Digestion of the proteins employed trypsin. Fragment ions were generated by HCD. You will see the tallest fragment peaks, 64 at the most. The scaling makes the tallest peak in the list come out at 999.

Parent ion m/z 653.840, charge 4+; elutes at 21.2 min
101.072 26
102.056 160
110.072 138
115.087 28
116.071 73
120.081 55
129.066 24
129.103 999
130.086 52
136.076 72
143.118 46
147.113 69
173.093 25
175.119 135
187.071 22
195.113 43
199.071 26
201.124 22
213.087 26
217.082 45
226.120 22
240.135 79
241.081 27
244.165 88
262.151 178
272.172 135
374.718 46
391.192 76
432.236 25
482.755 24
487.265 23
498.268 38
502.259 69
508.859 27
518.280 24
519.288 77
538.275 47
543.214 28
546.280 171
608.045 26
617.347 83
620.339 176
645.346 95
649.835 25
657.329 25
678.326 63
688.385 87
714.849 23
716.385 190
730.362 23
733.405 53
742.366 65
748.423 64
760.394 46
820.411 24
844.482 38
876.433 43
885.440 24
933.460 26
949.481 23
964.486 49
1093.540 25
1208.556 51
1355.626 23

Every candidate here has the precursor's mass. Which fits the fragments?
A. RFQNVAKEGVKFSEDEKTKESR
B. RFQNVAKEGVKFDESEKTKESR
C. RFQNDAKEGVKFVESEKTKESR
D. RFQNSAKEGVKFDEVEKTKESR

Candidate B. Matched b and y ions by option: 18 for A, 21 for B, 12 for C and 9 for D.

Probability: 99%
Peak identities: 101.072 Imm-Q; 102.056 Imm-E; 120.081 Imm-F; 175.119 y1; 262.151 y2; 374.718 y6 2+; 391.192 y3; 432.236 b3; 482.755 y8 2+; 487.265 b8 2+; 502.259 y4-NH3; 518.280 a4; 519.288 y4; 538.275 y9-H2O 2+; 546.280 b4; 617.347 a5; 620.339 y5; 645.346 b5; 678.326 y11 2+; 688.385 a6; 716.385 b6; 742.366 y12 2+; 748.423 y6; 760.394 b13 2+; 820.411 y14 2+; 844.482 b7; 876.433 y15-NH3 2+; 1093.540 y9; 1208.556 y10; 1355.626 y11